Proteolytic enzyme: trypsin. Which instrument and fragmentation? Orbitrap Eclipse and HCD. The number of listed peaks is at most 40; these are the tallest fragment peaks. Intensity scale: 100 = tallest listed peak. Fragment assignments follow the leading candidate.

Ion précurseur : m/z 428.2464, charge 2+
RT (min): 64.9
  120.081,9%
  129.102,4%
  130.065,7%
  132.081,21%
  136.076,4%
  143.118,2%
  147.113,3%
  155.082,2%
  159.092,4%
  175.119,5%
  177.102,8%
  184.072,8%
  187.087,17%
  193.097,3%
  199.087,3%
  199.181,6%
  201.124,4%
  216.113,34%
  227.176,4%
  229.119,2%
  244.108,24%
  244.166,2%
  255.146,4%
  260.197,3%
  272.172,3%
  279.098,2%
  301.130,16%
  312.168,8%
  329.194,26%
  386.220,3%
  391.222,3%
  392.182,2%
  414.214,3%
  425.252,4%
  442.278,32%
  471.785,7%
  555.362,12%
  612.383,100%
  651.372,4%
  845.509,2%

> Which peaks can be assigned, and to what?
  612.38 y6
  216.11 a2
  442.28 y4
  329.19 y3
  244.11 b2
  301.13 b3
  555.36 y5
  312.17 y3-NH3
  199.18 internal-LL-CO
  175.12 y1
  255.15 y2-NH3
  425.25 y4-NH3
  159.09 immonium W
  227.18 internal-LL
  414.21 b4
  391.22 y7-NH3^2
  386.22 a4
  272.17 y2
  155.08 internal-GP

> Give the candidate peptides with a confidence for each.
GWGLLGPR
Conf.: confident, 99%

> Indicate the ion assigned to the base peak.
m/z 612.383 is due to y6, that is, the last 6 residues (GLLGPR), charge 1+.

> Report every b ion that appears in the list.
b2, b3 and b4.